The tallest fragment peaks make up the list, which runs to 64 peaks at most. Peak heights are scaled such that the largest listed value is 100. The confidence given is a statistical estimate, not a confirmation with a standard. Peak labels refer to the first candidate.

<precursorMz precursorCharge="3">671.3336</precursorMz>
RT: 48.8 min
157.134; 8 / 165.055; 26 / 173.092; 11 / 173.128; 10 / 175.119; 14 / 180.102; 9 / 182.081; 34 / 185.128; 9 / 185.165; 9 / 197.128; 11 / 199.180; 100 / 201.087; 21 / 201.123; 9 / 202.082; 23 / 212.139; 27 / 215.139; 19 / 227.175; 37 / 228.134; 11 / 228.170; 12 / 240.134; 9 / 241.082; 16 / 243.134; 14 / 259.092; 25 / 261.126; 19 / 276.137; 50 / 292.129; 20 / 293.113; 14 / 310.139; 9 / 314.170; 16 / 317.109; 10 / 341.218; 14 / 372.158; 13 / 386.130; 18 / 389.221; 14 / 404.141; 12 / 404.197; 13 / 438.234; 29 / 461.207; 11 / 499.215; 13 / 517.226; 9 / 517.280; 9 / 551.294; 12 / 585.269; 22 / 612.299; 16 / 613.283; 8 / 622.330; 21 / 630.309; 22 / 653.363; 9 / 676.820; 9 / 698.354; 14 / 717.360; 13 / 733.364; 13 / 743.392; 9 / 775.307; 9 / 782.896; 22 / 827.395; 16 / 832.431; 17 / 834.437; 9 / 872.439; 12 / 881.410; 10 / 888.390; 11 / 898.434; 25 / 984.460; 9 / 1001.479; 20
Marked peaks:
182.081: y1 +Y
310.139: y2 +Q
438.234: y3 +K
585.269: y4 +M[Oxidation]
698.354: y5 +I
827.395: y6 +E
898.434: y7 +A
227.175: b2 +II
341.218: b3 +N
630.309: b6 +SDS
743.392: b7 +I
872.439: b8 +E
1001.479: b9 +E
292.129: y2-H2O
293.113: y2-NH3
834.437: y7-CH4SO
881.410: y7-NH3
612.299: b6-H2O
613.283: b6-NH3
984.460: b9-NH3
199.180: a2
314.170: EIA internal
317.109: NSD internal
389.221: IM[Oxidation]K internal
404.141: NSDS internal
404.197: M[Oxidation]KQ internal
461.207: AEIM[Oxidation] internal
517.280: IM[Oxidation]KQ internal
Candidate: IINSDSIEEIAEIM[Oxidation]KQY
Reliability: high
Mods: oxidation on M14
Formula: C87H142N20O32S
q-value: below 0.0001
Source protein: Phosphotransferase enzyme II, A component (VSAL_II0825, B6ES93)
Position in protein: 133-149
Protein's organism: Aliivibrio salmonicida
Neutral mass: 2010.979 Da

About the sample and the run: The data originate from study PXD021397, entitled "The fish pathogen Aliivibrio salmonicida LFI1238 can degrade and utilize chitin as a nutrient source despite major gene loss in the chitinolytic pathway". The sample is from Aliivibrio salmonicida LFI1238. Sample conditions: strain: LFI1238; medium: minimal medium with 1% beta-chitin as sole carbon source; time: mid-exponential phase. Protease: trypsin. Acquisition: HCD on Q Exactive.